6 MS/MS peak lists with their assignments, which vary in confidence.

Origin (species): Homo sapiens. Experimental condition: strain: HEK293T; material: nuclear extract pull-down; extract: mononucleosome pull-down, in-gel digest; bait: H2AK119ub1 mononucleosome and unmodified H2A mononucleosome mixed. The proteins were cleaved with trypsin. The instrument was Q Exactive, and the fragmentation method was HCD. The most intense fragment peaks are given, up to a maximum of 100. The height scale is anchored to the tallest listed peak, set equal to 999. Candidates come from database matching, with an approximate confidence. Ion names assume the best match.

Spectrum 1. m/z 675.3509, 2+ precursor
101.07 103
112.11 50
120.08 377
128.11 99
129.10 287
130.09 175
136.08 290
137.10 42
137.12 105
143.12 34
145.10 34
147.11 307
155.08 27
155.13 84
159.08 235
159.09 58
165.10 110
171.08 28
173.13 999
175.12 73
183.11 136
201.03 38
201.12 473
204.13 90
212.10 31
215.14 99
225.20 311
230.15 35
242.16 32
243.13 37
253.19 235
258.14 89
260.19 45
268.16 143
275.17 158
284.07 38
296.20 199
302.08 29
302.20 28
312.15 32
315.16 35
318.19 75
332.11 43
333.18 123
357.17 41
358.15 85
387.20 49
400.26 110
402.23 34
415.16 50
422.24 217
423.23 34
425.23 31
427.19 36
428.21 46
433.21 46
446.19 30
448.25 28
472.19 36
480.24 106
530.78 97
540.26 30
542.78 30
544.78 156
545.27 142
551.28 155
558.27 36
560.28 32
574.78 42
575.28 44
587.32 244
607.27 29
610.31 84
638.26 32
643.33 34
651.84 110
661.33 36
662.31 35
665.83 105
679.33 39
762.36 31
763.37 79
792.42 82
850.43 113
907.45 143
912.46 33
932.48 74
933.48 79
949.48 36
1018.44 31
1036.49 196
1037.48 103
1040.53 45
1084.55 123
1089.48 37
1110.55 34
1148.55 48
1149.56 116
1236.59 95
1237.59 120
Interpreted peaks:
ion	m/z
y1+	147.11
y2+	333.18
y3+	480.24
y4+	551.28
y5+	679.33
y6+	792.42
y7+	907.45
y8+	1036.49
y9+	1149.56
y9++	575.28
y10+	1236.59
b2+	201.12
b5+	558.27
y1-H2O+	129.10
y1-NH3+	130.09
y2-H2O+	315.16
y5-H2O+	661.33
y5-NH3+	662.31
b2-H2O+	183.11
b3-H2O+	296.20
b5-H2O+	540.26
a2+	173.13
internal-DIQ	357.17
internal-DIQA	428.21
Imm-Q	101.07
Imm-F	120.08
y10+ isotope	1237.59
Sequence: ISLEDIQAFE(cam)K
Confidence: 0.75
Close rivals: none

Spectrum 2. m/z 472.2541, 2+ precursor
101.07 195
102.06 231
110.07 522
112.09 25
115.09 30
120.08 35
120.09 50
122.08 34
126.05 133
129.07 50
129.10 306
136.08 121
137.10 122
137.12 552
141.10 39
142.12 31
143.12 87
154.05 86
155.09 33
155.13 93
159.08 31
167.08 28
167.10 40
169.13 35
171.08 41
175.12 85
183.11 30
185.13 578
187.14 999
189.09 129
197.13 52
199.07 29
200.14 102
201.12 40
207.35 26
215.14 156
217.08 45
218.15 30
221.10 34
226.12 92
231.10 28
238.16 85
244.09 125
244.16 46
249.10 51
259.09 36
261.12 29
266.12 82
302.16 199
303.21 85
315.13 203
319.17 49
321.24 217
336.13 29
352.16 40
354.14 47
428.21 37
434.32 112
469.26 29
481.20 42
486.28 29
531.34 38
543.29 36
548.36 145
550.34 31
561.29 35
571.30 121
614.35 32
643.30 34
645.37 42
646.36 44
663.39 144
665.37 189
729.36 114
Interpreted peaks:
ion	m/z
y1+	155.13
y2+	302.16
y4+	486.28
y5+	614.35
y6+	729.36
b2+	215.14
y1-H2O+	137.12
y2-CH4SO+	238.16
y4-NH3+	469.26
y5-CH4SO+	550.34
b2-H2O+	197.13
a2+	187.14
internal-DQA	315.13
Imm-Q	101.07
Sequence: TLDQAIM(ox)K(+8)
Confidence: 0.65
Close rivals: none

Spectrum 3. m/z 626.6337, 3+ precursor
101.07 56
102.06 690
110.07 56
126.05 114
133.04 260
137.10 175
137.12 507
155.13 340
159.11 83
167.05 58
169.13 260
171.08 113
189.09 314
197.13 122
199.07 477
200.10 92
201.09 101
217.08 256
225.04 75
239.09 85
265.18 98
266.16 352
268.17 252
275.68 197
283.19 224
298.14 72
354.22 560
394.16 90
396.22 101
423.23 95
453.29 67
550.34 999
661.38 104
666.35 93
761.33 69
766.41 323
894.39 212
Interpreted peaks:
ion	m/z
y1+	155.13
y2+	283.19
y3+	354.22
y4+	453.29
y5+	550.34
y5++	275.68
y7+	766.41
b2+	217.08
y1-H2O+	137.12
y2-H2O+	265.18
y2-NH3+	266.16
y6-H2O+	661.38
b2-H2O+	199.07
b3-H2O+	298.14
b8-H2O+	894.39
a1+	102.06
a2+	189.09
internal-PV-CO	169.13
internal-PV	197.13
internal-AQ	200.10
internal-AE	201.09
internal-PVA	268.17
internal-PVAQ	396.22
Imm-Q	101.07
Imm-C(cam)	133.04
Sequence: ESVC(cam)NK(+8)ADAESEPVAQK(+8)
Confidence: 0.90
Close rivals: none

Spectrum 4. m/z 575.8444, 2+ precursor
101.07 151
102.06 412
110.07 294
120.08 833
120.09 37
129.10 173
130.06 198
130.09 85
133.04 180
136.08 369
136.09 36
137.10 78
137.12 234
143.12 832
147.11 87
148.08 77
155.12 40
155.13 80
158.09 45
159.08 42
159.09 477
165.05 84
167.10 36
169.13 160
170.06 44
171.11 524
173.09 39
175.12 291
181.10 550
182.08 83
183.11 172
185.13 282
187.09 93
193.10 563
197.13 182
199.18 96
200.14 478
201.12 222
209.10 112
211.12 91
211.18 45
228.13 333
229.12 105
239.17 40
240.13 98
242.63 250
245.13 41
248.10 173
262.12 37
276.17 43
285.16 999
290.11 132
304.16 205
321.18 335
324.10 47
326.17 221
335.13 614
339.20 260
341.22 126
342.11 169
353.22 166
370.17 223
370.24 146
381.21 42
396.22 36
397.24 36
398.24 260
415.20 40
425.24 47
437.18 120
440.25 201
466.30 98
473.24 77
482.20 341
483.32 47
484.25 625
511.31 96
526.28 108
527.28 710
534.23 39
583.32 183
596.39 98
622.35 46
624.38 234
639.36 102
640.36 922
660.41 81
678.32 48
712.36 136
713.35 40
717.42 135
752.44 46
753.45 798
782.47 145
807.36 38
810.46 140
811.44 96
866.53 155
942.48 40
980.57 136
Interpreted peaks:
ion	m/z
y1+	185.13
y3+	339.20
y4+	440.25
y5+	527.28
y6+	640.36
y7+	753.45
y8+	866.53
y9+	980.57
b2+	171.11
b3+	285.16
b4+	398.24
y6-H2O+	622.35
b4-NH3+	381.21
a2+	143.12
a4+	370.24
internal-INI	341.22
Sequence: GINILISTPGR(+10)
Confidence: 0.99
Close rivals: none

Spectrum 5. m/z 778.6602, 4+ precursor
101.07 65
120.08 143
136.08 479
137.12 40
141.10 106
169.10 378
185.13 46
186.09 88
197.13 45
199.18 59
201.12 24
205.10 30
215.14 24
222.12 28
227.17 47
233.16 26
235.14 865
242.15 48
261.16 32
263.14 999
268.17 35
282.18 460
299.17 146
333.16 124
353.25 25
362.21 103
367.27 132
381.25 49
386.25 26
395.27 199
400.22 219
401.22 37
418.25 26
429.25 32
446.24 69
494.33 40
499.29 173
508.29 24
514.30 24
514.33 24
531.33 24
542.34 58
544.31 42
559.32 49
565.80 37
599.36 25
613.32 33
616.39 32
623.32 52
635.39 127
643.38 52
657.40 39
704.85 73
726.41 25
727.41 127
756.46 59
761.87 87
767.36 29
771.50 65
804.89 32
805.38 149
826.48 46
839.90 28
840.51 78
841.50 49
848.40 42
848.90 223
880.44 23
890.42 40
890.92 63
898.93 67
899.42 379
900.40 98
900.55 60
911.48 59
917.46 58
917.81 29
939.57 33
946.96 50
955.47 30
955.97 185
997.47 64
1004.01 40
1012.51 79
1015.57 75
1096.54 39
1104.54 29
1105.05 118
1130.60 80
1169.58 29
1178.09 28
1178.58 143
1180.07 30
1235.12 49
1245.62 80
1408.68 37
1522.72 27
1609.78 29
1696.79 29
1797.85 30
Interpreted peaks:
ion	m/z
y1+	185.13
y2+	242.15
y3+	299.17
y4+	400.22
y5+	499.29
y6+	635.39
y7+	771.50
y7++	386.25
y8+	900.55
y9+	1015.57
y9++	508.29
y10+	1130.60
y10++	565.80
y11+	1245.62
y11++	623.32
y12+	1408.68
y12++	704.85
y13+	1522.72
y13++	761.87
y14+	1609.78
y14++	805.38
y15+	1696.79
y15++	848.90
y16+	1797.85
y16++	899.42
y17++	955.97
y18++	1012.51
y20++	1105.05
y21++	1178.58
y22++	1235.12
b2+	263.14
b3+	362.21
b6+	643.38
b7+	756.46
y15-H2O++	839.90
y16-H2O++	890.42
y16-NH3++	890.92
y17-H2O++	946.96
y18-NH3++	1004.01
y20-NH3++	1096.54
y21-H2O++	1169.58
a2+	235.14
internal-PA-CO	141.10
internal-PA	169.10
internal-GQ	186.09
internal-VP	197.13
internal-LI-CO	199.18
internal-VT	201.12
internal-FG	205.10
internal-LT	215.14
internal-LI	227.17
internal-IF-CO	233.16
internal-IF	261.16
internal-VPA	268.17
internal-PAL	282.18
internal-FGQ	333.16
internal-VPAL	381.25
internal-PALI	395.27
internal-IFGQ	446.24
internal-PALIF	542.34
internal-PALIFG	599.36
Imm-Q	101.07
Imm-F	120.08
Imm-Y	136.08
Sequence: VYVPALIFGQLLTSSNYDDDEK(+8)K(+8)VTGGR(+10)
Confidence: 0.99
Close rivals: none

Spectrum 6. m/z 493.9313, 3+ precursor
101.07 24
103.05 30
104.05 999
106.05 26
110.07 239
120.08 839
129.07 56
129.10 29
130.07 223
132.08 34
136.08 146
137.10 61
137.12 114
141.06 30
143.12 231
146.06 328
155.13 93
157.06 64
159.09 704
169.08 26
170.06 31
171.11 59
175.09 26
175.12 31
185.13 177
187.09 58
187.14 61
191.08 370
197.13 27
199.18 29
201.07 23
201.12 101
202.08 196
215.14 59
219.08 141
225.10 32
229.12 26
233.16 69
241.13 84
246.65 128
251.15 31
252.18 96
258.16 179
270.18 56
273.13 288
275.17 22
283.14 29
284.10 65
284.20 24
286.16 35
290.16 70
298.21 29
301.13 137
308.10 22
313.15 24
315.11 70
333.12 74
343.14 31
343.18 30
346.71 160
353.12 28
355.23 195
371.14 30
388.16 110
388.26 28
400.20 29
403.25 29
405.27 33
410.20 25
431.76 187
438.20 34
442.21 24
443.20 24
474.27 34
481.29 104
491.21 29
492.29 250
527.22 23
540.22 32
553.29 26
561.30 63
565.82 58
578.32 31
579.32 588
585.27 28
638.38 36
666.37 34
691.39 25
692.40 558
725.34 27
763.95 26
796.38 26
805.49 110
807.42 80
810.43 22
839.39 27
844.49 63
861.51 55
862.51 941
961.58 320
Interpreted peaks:
ion	m/z
y1+	185.13
y2+	298.21
y3+	355.23
y4+	492.29
y4++	246.65
y5+	579.32
y5++	290.16
y6+	692.40
y6++	346.71
y7+	805.49
y7++	403.25
y8+	862.51
y8++	431.76
y9+	961.58
y9++	481.29
b2+	219.08
b3+	333.12
y10-NH3++	565.82
b2-H2O+	201.07
b3-H2O+	315.11
a2+	191.08
internal-GI-CO	143.12
internal-GI	171.11
internal-LS	201.12
internal-SN	202.08
internal-SH	225.10
internal-WV-CO	258.16
internal-VGI	270.18
internal-NW-CO	273.13
internal-GIL	284.20
internal-WV	286.16
internal-NW	301.13
internal-WVG	343.18
internal-SNW	388.16
internal-NWV	400.20
Imm-M	104.05
Imm-H	110.07
Imm-W	159.09
Sequence: MSNWVGILSHGLR(+10)
Confidence: 0.99
Close rivals: none